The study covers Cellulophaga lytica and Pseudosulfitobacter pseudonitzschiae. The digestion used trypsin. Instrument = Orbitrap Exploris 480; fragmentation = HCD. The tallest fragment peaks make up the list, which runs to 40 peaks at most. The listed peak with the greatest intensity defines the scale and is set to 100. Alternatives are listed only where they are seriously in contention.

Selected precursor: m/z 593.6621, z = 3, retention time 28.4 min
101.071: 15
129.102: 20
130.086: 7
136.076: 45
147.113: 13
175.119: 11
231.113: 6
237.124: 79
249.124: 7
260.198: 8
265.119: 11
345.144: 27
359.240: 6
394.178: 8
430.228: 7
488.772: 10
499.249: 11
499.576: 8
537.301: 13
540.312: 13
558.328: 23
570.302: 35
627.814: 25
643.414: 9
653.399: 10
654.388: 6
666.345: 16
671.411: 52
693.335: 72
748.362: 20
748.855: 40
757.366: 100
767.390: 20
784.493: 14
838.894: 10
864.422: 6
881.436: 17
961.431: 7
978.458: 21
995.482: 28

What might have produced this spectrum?
KITQSLINNTENYLK 99%

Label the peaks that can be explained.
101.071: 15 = Imm-Q
129.102: 20 = y1-H2O
130.086: 7 = y1-NH3
136.076: 45 = Imm-Y
147.113: 13 = y1
175.119: 11 = n/a
231.113: 6 = n/a
237.124: 79 = n/a
249.124: 7 = n/a
260.198: 8 = y2
265.119: 11 = n/a
345.144: 27 = n/a
359.240: 6 = n/a
394.178: 8 = n/a
430.228: 7 = internal-ITQS
488.772: 10 = n/a
499.249: 11 = n/a
499.576: 8 = n/a
537.301: 13 = y4
540.312: 13 = b5-H2O
558.328: 23 = b5
570.302: 35 = n/a
627.814: 25 = n/a
643.414: 9 = a6
653.399: 10 = b6-H2O
654.388: 6 = b6-NH3
666.345: 16 = y5
671.411: 52 = b6
693.335: 72 = n/a
748.362: 20 = n/a
748.855: 40 = n/a
757.366: 100 = n/a
767.390: 20 = y6
784.493: 14 = b7
838.894: 10 = n/a
864.422: 6 = y7-NH3
881.436: 17 = y7
961.431: 7 = n/a
978.458: 21 = y8-NH3
995.482: 28 = y8

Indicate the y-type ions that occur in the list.
y1, y2, y4, y5, y6, y7 and y8.

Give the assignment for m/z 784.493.
That's b7 at m/z 784.493, in other words the first 7 residues (KITQSLI), charge 1+.

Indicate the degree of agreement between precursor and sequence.
Referenced to the computed m/z of 593.6597, the error is +4.0 ppm.

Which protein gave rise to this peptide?
Outer membrane protein assembly complex, YaeT protein (Celly_1946, F0RD67, Cellulophaga lytica), residues 150 to 164.